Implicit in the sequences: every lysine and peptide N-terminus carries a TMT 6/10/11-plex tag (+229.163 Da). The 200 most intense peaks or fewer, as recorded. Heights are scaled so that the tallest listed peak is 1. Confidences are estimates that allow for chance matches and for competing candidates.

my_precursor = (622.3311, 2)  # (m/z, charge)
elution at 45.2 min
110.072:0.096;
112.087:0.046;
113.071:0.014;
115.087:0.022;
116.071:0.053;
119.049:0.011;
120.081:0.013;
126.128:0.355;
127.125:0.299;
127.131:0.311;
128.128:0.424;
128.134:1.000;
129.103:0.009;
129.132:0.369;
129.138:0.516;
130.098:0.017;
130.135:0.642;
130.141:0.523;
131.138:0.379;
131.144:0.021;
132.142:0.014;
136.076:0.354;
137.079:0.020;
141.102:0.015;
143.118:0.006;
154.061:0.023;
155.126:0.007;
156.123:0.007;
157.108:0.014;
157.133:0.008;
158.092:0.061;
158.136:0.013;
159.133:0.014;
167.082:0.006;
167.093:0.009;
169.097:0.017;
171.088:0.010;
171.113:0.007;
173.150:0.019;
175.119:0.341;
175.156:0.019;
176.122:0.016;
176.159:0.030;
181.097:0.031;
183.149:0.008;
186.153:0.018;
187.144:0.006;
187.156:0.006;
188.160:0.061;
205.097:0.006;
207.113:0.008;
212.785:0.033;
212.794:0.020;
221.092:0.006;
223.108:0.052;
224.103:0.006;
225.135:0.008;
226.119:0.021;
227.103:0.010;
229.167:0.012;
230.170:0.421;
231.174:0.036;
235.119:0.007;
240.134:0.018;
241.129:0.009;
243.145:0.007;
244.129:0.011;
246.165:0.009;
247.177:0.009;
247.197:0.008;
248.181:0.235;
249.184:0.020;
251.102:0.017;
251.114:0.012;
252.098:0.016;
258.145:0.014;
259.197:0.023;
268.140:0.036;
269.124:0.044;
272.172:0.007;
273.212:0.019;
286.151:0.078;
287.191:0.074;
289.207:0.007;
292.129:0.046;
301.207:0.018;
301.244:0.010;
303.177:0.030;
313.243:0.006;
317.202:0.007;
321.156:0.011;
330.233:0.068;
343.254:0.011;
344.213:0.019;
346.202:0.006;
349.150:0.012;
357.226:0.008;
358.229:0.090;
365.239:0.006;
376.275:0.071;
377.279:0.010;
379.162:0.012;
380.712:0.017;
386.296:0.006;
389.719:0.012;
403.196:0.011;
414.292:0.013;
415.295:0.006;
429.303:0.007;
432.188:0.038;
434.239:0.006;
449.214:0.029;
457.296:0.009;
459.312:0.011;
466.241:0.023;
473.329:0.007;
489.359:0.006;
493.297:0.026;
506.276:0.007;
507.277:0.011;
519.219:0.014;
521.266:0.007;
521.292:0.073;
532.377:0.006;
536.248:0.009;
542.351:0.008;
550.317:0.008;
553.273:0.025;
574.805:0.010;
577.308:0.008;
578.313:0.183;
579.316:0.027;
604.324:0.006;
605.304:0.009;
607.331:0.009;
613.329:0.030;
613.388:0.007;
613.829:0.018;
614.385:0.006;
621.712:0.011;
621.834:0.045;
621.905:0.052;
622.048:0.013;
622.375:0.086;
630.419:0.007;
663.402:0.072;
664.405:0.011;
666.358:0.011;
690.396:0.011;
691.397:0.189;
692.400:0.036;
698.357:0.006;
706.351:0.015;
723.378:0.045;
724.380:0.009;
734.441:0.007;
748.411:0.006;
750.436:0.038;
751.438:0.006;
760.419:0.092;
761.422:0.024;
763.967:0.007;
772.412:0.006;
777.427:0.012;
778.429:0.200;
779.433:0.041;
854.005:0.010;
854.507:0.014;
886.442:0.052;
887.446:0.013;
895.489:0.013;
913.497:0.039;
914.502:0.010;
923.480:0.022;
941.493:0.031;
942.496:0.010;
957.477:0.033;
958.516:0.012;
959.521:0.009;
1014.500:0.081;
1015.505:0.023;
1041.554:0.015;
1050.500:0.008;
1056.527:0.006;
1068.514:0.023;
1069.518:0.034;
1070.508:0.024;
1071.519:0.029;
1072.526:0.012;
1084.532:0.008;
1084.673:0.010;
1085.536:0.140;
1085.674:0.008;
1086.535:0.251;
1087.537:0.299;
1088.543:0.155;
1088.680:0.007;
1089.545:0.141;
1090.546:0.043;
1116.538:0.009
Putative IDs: {"GAYGLSYQR": "very high, 99%"}
PTMs: only the fixed ones; Monoisotopic mass: 1242.6560 Da; Precursor mass error: -6.7 ppm; Explained intensity: 72%; Bonds covered: 8 of 8; Protein match: Apolipoprotein B (APOB, A0A3Q2HRX3); Location: 1494-1502; Taxon: Equus caballus
Fragment ions:
- R-NH3 immonium, 112.087
- tag reporter, 126.128
- tag reporter, 127.125
- tag reporter, 127.131
- tag reporter, 128.128
- tag reporter, 128.134
- tag reporter, 129.132
- tag reporter, 129.138
- tag reporter, 130.135
- tag reporter, 130.141
- tag reporter, 131.138
- tag reporter, 131.144
- tag reporter 13C, 132.142
- Y immonium, 136.076
- Y immonium 13C, 137.079
- int(GL-CO), 143.118
- y1-H2O, 157.108
- y1-NH3, 158.092
- int(GL), 171.113
- y1, 175.119
- y1 13C, 176.122
- int(YG), 221.092
- int(SY-CO), 223.108
- tag ion, 230.170
- tag ion 13C, 231.174
- int(GLS-H2O), 240.134
- int(SY), 251.102
- int(GLS), 258.145
- a1, 259.197
- y2-NH3, 286.151
- b1, 287.191
- int(YQ), 292.129
- y2, 303.177
- a2, 330.233
- b2, 358.229
- int(SYQ), 379.162
- y3-NH3, 449.214
- y3, 466.241
- a3, 493.297
- b3, 521.292
- y4-NH3, 536.248
- a4, 550.317
- y4, 553.273
- b4, 578.313
- b4 13C, 579.316
- p-H2O^2, 613.329
- p-H2O^2 13C, 613.829
- a5, 663.402
- a5 13C, 664.405
- y5, 666.358
- b5, 691.397
- b5 13C, 692.400
- y6-NH3, 706.351
- y6, 723.378
- y6 13C, 724.380
- a6, 750.436
- a6 13C, 751.438
- b6-H2O, 760.419
- b6-H2O 13C, 761.422
- b6, 778.429
- b6 13C, 779.433
- y7, 886.442
- y7 13C, 887.446
- a7, 913.497
- a7 13C, 914.502
- b7-H2O, 923.480
- b7, 941.493
- b7 13C, 942.496
- y8, 957.477

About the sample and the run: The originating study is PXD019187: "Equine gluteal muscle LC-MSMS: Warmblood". Sampled organism(s): Equus caballus. Recorded for this sample: strain: Warmblood; material: gluteus medius muscle; mixed groups: myofibrillar myopathy and control horses in one TMT10 set; extract: RIPA buffer protein extract, tryptic peptides. The protease here was trypsin. Acquisition instrument: Q Exactive HF.